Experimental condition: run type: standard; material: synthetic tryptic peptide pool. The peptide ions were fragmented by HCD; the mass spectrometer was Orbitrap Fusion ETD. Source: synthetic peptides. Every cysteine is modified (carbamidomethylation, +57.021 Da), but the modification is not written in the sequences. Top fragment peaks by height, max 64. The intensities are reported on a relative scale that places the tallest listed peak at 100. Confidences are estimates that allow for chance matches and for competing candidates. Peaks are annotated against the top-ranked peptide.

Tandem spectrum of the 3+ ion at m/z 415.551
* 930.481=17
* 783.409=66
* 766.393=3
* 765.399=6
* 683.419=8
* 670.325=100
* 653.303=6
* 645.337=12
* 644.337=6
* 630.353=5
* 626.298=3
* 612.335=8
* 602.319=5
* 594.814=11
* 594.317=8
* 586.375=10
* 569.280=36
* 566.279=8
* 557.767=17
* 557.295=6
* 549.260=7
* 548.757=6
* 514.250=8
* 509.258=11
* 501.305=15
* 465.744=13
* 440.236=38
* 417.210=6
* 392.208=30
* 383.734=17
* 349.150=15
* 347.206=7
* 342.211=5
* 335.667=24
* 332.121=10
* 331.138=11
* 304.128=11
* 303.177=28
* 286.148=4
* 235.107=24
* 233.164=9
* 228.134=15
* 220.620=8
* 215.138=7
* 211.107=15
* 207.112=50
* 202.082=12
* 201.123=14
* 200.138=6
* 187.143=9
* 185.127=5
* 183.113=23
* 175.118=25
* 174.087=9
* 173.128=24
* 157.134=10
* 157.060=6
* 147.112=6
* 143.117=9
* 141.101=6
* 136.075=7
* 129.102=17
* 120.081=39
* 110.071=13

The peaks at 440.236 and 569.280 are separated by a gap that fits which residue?
The observed gap, 129.044, agrees with the residue mass of glutamate (E), 129.043.

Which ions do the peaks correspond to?
175.118 -> y1, 303.177 -> y2, 440.236 -> y3, 220.620 -> y3(2+), 569.280 -> y4, 670.325 -> y5, 335.667 -> y5(2+), 783.409 -> y6, 392.208 -> y6(2+), 930.481 -> y7, 465.744 -> y7(2+), 509.258 -> y8(2+), 566.279 -> y9(2+), 228.134 -> b2, 286.148 -> y2-NH3, 653.303 -> y5-NH3, 765.399 -> y6-H2O, 557.767 -> y9-NH3(2+), 211.107 -> b2-NH3, 200.138 -> a2, 174.087 -> internal NS-CO, 187.143 -> internal LT-CO, 202.082 -> internal NS, 207.112 -> internal SF-CO, 215.138 -> internal LT, 235.107 -> internal SF, 331.138 -> internal NSF-H2O, 349.150 -> internal NSF, 110.071 -> immonium H, 120.081 -> immonium F, 766.393 -> y6-H2O isotope

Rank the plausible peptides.
LNSFLTEHQR
Certainty: 99%
Competing matches: nothing close

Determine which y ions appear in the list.
y1, y2, y3, y4, y5, y6, y7, y8 and y9.

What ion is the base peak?
The peak at m/z 670.325 is y5: the last 5 residues (TEHQR), charge 1+.

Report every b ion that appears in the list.
b2.